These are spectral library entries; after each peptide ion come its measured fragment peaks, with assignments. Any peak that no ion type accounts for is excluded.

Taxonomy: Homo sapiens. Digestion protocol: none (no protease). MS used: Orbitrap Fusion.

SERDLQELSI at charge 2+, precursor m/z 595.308
858.396: 1000 (b7)
830.401: 298 (a7)
729.354: 272 (b6)
971.480: 236 (b8)
943.484: 195 (a8)
219.134: 176 (y2)
1040.504: 95 (b9-H2O)
601.295: 90 (b5)
132.102: 90 (y1)
488.210: 64 (b4)
1058.512: 63 (b9)
1030.517: 57 (a9)
841.370: 56 (b7-NH3)
201.123: 55 (y2-H2O)
102.055: 50 (immonium E)
189.087: 34 (a2)
Estimated probability: 99%

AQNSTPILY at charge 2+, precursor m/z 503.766
182.082: 1000 (y1)
136.076: 701 (immonium Y)
200.103: 446 (b2)
295.166: 382 (y2)
484.216: 299 (b5-H2O)
314.147: 246 (b3)
581.269: 167 (b6-H2O)
324.229: 139 (int(PIL))
694.350: 134 (b7-H2O)
712.362: 102 (b7)
599.282: 97 (b6)
297.120: 91 (b3-NH3)
Estimated probability: 99%

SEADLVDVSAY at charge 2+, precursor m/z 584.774
182.082: 1000 (y1)
136.076: 506 (immonium Y)
217.082: 447 (b2)
403.147: 423 (b4)
516.231: 362 (b5)
189.088: 299 (a2)
253.119: 281 (y2)
730.325: 253 (b7)
284.124: 229 (int(DVS-H2O))
187.108: 224 (int(VS))
498.221: 211 (b5-H2O)
215.103: 193 (int(VD))
385.136: 187 (b4-H2O)
615.300: 184 (b6)
300.156: 181 (int(ADL))
597.291: 167 (b6-H2O)
288.120: 156 (b3)
131.082: 156 (int(SA-CO))
488.235: 155 (a5)
159.077: 150 (int(SA))
328.187: 111 (int(DLV))
229.119: 94 (int(DL))
302.136: 82 (int(DVS))
169.097: 78 (int(VS-H2O))
340.151: 66 (y3)
201.124: 59 (int(DL-CO))
712.315: 43 (b7-H2O)
Estimated probability: 99%